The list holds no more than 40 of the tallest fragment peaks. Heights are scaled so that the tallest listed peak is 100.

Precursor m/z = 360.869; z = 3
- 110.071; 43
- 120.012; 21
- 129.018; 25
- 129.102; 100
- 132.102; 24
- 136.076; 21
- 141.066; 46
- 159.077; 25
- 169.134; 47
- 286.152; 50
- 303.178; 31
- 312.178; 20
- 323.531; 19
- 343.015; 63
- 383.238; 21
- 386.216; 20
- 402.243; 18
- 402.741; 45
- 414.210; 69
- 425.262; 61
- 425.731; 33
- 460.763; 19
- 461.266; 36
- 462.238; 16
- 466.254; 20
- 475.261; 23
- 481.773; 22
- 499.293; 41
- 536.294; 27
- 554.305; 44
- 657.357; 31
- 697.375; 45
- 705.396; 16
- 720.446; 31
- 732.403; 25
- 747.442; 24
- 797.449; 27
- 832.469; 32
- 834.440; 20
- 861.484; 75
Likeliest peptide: REQLEHRL
Probability: 0.99
Modified residues: none
Calculated monoisotopic mass: 1079.5836 Da
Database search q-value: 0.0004
Observed mass: 1079.585 Da
Peaks accounted for:
y1 132.10
y3 425.26
y4 554.31
b2 286.15
b3 414.21
y4-H2O 536.29
a3 386.22
H immonium 110.07

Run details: Origin (species): Homo sapiens. Recorded for this sample: material: primary tumor tissue (large intestine); clinical group: colorectal adenocarcinoma; extract: HLA class I peptides (W6/32 immunoprecipitation). No protease was added before measurement. MS instrument: Orbitrap Ascend.